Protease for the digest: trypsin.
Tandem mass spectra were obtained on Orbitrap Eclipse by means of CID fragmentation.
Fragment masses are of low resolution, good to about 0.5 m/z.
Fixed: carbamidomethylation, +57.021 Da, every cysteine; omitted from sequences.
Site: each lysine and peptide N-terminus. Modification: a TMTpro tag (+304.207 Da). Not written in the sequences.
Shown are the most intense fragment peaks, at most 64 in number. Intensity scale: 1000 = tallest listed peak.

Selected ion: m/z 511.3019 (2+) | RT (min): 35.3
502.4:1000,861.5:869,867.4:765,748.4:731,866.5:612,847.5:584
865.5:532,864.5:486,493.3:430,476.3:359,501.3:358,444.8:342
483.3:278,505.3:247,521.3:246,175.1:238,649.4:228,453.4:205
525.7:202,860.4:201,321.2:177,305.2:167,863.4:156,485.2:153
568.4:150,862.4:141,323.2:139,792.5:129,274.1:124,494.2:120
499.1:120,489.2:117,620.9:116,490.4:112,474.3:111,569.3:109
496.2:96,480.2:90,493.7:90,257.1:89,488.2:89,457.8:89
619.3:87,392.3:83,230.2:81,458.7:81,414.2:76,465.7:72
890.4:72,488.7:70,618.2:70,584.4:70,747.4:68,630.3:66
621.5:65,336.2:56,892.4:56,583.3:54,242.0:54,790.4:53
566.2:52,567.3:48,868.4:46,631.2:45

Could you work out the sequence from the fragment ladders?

The neutral mass is 1020.589 Da for the 2+ precursor at m/z 511.3019.

y ladder as read from the C-terminus, with water plus a proton (19.018) as the base:
y1 175.1: +156.1 = R
y2 274.1: +99.0 = V
y 501.3: +227.2 = possibly A + R, or L/I + N, or Q + V
y 630.3: +129.0 = E
What remains between the final y ion and the whole peptide (MH+)? 391.3 = S with the terminal +304.21

The b series is read from the N-terminus and starts from a proton (1.007):
b1 392.3: +391.3 = S with the terminal +304.21
b2 521.3: +129.0 = E
b 649.4: +128.1 = possibly Q, or A + G
b 748.4: +99.0 = V
b 847.5: +99.1 = V
Subtract the last b ion from the whole peptide (MH+, less water): 156.1 = R

These steps get as far as SE(128.1 Da)VVR, leaving the gaps open.

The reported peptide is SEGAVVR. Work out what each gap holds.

The gap of 128.1 is GA, calculated 128.059.
The peptide's calculated mass is 1020.589 Da.

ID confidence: 0.95
Marked peaks:
precursor-H2O 2+: 502.4
b5: 748.4
b6: 847.5
a2: 493.3
y5: 501.3
b2: 521.3
y1: 175.1
b4: 649.4
y2: 274.1
b1: 392.3
y6: 630.3